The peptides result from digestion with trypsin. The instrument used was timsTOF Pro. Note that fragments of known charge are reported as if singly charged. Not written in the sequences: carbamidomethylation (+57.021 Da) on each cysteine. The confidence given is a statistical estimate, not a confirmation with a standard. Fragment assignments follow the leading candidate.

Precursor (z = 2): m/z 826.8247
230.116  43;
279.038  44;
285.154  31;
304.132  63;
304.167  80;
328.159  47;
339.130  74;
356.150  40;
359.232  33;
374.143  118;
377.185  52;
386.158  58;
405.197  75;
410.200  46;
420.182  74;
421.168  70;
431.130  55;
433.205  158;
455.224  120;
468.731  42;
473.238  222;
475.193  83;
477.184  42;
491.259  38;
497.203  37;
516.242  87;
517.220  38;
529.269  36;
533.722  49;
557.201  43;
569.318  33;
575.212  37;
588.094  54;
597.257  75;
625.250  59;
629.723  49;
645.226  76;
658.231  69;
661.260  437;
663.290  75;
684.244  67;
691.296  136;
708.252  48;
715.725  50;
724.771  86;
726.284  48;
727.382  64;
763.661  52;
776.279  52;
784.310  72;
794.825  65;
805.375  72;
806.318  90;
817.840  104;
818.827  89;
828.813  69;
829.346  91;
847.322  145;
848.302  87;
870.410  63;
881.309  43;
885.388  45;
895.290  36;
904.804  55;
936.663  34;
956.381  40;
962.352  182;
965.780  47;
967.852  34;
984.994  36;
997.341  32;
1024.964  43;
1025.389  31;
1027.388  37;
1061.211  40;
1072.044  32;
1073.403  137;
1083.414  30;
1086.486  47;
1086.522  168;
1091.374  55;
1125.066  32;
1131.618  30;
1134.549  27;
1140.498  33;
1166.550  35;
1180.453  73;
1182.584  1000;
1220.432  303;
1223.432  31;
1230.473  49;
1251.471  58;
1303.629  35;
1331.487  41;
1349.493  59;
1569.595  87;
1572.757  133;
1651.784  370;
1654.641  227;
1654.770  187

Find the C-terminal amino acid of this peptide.
Alanine, i.e. A.

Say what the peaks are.
| m/z | ion |
|---|---|
| 304.167 | b3 |
| 374.143 | y3 |
| 433.205 | b4 |
| 475.193 | y4 |
| 597.257 | y6-CH4SO |
| 661.260 | y6 |
| 691.296 | b6 |
| 724.771 | y13^2 |
| 794.825 | precursor-CH4SO^2 |
| 806.318 | b7 |
| 847.322 | y8 |
| 962.352 | y9 |
| 1027.388 | y10-CH4SO |
| 1073.403 | y10-H2O |
| 1091.374 | y10 |
| 1220.432 | y11 |
| 1331.487 | y12-H2O |
| 1349.493 | y12 |

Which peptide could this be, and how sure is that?
GFVEEEDGEGETHM(+15.99)A
Conf.: 0.98
Could also be: none

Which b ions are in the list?
b3, b4, b6 and b7.

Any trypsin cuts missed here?
None.

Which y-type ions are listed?
y3, y4, y6, y8, y9, y10, y11, y12 and y13.